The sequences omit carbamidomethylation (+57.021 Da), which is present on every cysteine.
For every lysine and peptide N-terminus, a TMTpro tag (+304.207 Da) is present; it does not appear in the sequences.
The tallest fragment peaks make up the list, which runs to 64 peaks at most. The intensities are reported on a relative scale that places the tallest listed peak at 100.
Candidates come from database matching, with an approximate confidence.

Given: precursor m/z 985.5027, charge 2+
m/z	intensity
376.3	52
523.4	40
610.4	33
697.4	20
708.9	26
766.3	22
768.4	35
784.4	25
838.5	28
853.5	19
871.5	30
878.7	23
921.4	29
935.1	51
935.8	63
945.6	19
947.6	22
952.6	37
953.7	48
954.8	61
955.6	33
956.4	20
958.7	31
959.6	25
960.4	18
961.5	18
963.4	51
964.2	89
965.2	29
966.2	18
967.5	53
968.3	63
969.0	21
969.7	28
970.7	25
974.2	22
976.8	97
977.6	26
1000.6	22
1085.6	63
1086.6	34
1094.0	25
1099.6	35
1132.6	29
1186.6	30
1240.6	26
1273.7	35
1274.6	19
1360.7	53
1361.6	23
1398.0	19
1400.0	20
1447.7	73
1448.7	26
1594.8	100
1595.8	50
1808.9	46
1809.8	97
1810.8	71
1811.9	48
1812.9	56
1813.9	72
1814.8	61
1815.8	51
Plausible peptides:
- AFSSSSFNSNTFLTR - near certain, 99%
Modified residues: only the fixed ones
Explained intensity: 35%
Bond coverage: 8 of 14
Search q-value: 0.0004
What each peak is:
- b1, 376.3
- b2, 523.4
- b3, 610.4
- b4, 697.4
- b5-H2O, 766.3
- b5, 784.4
- y7, 838.5
- b6-H2O, 853.5
- b6, 871.5
- y8, 952.6
- parent-H2O++, 976.8
- b7-H2O, 1000.6
- y9, 1099.6
- b8, 1132.6
- y10, 1186.6
- y11, 1273.7
- y11 isotope, 1274.6
- y12, 1360.7
- y12 isotope, 1361.6
- y13, 1447.7
- y13 isotope, 1448.7
- y14, 1594.8
- y14 isotope, 1595.8

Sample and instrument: The sample was prepared from Rattus norvegicus. Sample conditions: material: neurointermediate lobe of pituitary; strain: Sprague Dawley; fraction: 10. The digesting enzyme was trypsin. The spectra come from Orbitrap Fusion Lumos, and fragmentation was by CID. Fragment masses are of low resolution, good to about 0.5 m/z.